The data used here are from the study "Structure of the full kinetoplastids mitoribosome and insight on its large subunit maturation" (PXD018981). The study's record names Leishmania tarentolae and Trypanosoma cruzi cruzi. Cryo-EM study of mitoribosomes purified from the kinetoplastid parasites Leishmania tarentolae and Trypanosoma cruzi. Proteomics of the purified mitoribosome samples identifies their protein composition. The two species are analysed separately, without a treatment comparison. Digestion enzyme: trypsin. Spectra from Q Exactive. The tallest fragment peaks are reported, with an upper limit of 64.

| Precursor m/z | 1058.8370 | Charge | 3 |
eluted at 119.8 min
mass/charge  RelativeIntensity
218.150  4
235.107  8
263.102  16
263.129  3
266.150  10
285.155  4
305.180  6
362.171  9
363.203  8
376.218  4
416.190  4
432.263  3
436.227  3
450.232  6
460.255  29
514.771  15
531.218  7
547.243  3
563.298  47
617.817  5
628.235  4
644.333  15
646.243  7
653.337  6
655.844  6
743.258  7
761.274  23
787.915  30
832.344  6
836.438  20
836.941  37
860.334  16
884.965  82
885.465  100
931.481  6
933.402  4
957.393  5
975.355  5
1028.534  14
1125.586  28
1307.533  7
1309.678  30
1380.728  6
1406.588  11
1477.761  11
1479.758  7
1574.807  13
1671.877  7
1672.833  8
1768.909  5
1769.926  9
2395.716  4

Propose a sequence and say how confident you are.
DFVGQPGFNDDDVPPPPAPSPPPSAASAAASAK 99%

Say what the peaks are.
y2 218.150, a2 235.107, b2 263.102, internal PPA 266.150, internal VGQ 285.155, y3 305.180, b3 362.171, internal PPPA 363.203, y4 376.218, internal PGFN 416.190, internal PPAPS 450.232, internal PPPPA 460.255, y12^2+ 514.771, internal PGFND 531.218, b5 547.243, y13^2+ 563.298, internal PGFNDD 646.243, y18^2+ 787.915, y19^2+ 836.438, y19^2+ M+1 836.941, y20^2+ 884.965, y20^2+ M+1 885.465, y11 931.481, y12 1028.534, y13 1125.586, b12 1307.533, y15 1309.678, y16 1380.728, b13 1406.588, y17 1477.761, y18 1574.807, y19 1671.877, y20 1768.909, y20 M+1 1769.926

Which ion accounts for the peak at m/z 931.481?
m/z 931.481 represents y11, namely the last 11 residues (PSAASAAASAK), charge 1+.

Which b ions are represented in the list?
b2, b3, b5, b12 and b13.